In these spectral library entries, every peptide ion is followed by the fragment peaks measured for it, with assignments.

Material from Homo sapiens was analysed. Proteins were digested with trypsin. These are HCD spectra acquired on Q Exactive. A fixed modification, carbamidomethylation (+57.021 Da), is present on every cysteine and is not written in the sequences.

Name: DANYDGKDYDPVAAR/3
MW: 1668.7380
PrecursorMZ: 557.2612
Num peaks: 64
120.082 72
129.104 58
130.088 14
136.077 39 immonium Y
147.114 31
157.100 16
157.136 12
159.078 59 a2
169.137 14
173.128 17
175.121 41 y1
185.095 22
185.168 10
187.073 23 b2
197.131 12
199.182 10
201.126 11
213.089 24
213.160 11
244.129 13
249.127 30
250.125 22
257.164 26 y5^2
277.119 13
278.121 13
301.113 12 b3
303.219 14
307.147 14
317.196 28 y3
373.175 25
401.226 12
402.218 11
415.233 11
416.281 15
464.237 12
464.738 48
470.213 13
513.321 100 y5
571.266 16
579.246 15
595.814 24
628.342 18 y6
629.345 71
653.330 10
685.328 10 y12^2
694.282 11
715.382 15
716.385 35
728.381 18
735.374 12
742.410 12
791.401 12 y7
798.422 17
830.415 15
831.418 30
835.422 13
836.426 33
871.476 20
873.472 13
887.483 16
906.448 24 y8
913.429 12
928.485 31
1000.447 33
Estimated probability: 0.99

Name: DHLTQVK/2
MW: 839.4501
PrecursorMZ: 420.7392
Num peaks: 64
70.066 16
72.082 39 immonium V
74.060 4 immonium T
84.046 14 immonium Q-NH3
84.082 30 immonium K-NH3
86.098 13 immonium L/I
87.080 3
88.040 5 a1
101.072 12 immonium Q
102.056 6
104.054 4
110.073 24 immonium H
129.084 3
129.104 47 y1-H2O
130.088 28 y1-NH3
136.077 3
147.115 45 y1
148.120 2 y1+i
166.063 7
175.120 6
180.078 4
189.090 3
197.131 3
208.074 5
213.836 3
223.159 2 int. HL-CO
225.100 25 a2
228.175 3 y2-H2O
230.116 7 int. TQ
235.084 10 b2-H2O
236.069 18
246.183 13 y2
251.155 5 int. HL
253.096 100 b2
289.142 2 b5-H2O^2
325.189 8 int. LTQ-H2O
329.185 3 int. TQV
343.203 9 int. LTQ
348.168 7 b3-H2O
356.229 3
357.218 5 y3-NH3
363.224 37 y6^2
366.181 21 b3
374.246 5 y3
381.216 3
403.218 12
411.732 31 prec-H2O^2
412.228 12 prec-NH3^2
414.270 3
442.268 5 int. LTQV
449.217 7 b4-H2O
466.242 3
467.232 8 b4
475.293 29 y4
484.260 6
559.256 4
570.368 3 y5-H2O
571.347 2 y5-NH3
577.278 11 b5-H2O
578.266 3 b5-NH3
588.376 41 y5
595.286 12 b5
596.282 3
694.359 5 b6
Estimated probability: 0.99

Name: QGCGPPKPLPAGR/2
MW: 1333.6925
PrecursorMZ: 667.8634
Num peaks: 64
101.072 11 a1
110.073 13
127.088 3
129.104 10
133.044 8 immonium C(cam)
136.078 8
147.114 5
175.121 15 y1
185.168 8
186.091 5 b2
204.137 5
226.159 3 int. PK
232.144 3 y2
235.148 7
263.143 4
295.104 5
323.213 11 int. PPK
329.097 3 b3-NH3
335.201 5
346.124 5 b3
359.034 4
383.206 3 y4-NH3
386.116 8 b4-NH3
400.235 23 y4
412.684 4
421.194 3
466.793 15 y9^2
495.314 6
495.809 3
497.288 21
575.322 10 y11^2
603.834 6 y12^2
604.328 4
610.376 37 y6
618.304 5
626.315 4
650.325 4
658.855 40 prec-H2O^2
659.349 100 prec-NH3^2
664.323 3
691.368 3
740.380 4
808.348 3
820.411 4
823.407 3
835.537 13
836.516 3
872.408 3
887.418 5
917.456 7
918.459 7 b9-NH3
919.443 3
932.575 10 y9
934.463 7
935.468 10
936.448 4
952.412 3
987.419 3
989.601 10 y10
990.575 4
1008.481 4
1048.524 3
1072.510 5
1073.499 3
Estimated probability: 0.99